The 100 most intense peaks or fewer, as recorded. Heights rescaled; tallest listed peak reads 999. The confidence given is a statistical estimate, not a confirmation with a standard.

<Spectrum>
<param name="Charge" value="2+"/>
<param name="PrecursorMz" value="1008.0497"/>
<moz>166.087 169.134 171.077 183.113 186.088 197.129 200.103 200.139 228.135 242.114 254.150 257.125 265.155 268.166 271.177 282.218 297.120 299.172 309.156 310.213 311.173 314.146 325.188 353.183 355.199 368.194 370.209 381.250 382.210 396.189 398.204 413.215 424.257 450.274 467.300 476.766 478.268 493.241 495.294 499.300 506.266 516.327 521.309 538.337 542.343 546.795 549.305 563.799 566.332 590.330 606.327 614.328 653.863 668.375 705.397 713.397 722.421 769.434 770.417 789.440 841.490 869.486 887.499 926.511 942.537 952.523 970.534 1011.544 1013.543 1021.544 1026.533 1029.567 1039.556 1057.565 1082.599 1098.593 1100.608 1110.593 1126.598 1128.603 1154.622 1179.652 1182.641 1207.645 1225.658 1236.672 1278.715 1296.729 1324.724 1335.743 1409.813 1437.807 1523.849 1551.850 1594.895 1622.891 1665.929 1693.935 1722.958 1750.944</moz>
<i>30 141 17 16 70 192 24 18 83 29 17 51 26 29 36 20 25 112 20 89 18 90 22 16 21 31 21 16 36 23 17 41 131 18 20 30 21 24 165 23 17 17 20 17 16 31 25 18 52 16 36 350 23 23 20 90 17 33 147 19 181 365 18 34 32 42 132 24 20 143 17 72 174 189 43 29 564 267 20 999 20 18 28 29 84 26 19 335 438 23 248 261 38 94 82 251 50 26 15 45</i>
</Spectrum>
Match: ARVTADVGVTSAPVINAAGVF 99%
Mods: none; Precursor mass error: +0.1 ppm; Explained intensity: 85%; Bonds covered: 16 of 20; Protein's organism: Caenorhabditis elegans; Measured neutral mass: 2014.085 Da
What each peak is: 166.087 y1+, 265.155 y2+, 887.499 y9+, 499.300 b5+, 614.328 b6+, 713.397 b7+, 770.417 b8+, 869.486 b9+, 970.534 b10+, 1057.565 b11+, 1128.603 b12+, 1225.658 b13+, 1324.724 b14+, 1437.807 b15+, 1551.850 b16+, 1622.891 b17+, 1693.935 b18+, 1750.944 b19+, 952.523 b10-H2O+, 476.766 b10-H2O++, 1039.556 b11-H2O+, 1110.593 b12-H2O+, 1207.645 b13-H2O+, 653.863 b14-H2O++, 841.490 a9+, 942.537 a10+, 1029.567 a11+, 1100.608 a12+, 1296.729 a14+, 1409.813 a15+, 1523.849 a16+, 1594.895 a17+, 1665.929 a18+, 1722.958 a19+, 169.134 internal PV-CO, 186.088 internal NA, 197.129 internal PV, 200.103 internal AAG, 200.139 internal IN-CO, 228.135 internal IN, 257.125 internal NAA, 268.166 internal APV, 299.172 internal INA, 310.213 internal PVI, 314.146 internal NAAG, 355.199 internal SAPV, 370.209 internal INAA, 381.250 internal APVI, 424.257 internal PVIN, 495.294 internal PVINA, 566.332 internal PVINAA

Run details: The sample was obtained from Caenorhabditis elegans. The study asks whether the disordered C-terminal domain of the synaptonemal complex protein SYP-4 carries phosphorylation sites that regulate meiotic crossovers in C. elegans. HA-tagged SYP-4 was immunoprecipitated from meiotic nuclei of synchronised young adults (three biological replicates; two trypsin-digested, one chymotrypsin-digested) and analysed for phosphosites. There are no treatment or genotype comparisons. Experimental condition: strain: syp-4::ha(ie29); gfp::cosa-1(meIs8); genotype: HA-tagged SYP-4, GFP-tagged COSA-1; material: meiotic nuclei from germline; time: young adult (48 hours after L1); medium: peptone-enriched nematode growth medium with E. coli OP50; treatment: bait: anti-HA antibody (SYP-4::HA); extract: anti-HA immunoprecipitation, in-gel digestion. The peptides result from digestion with chymotrypsin.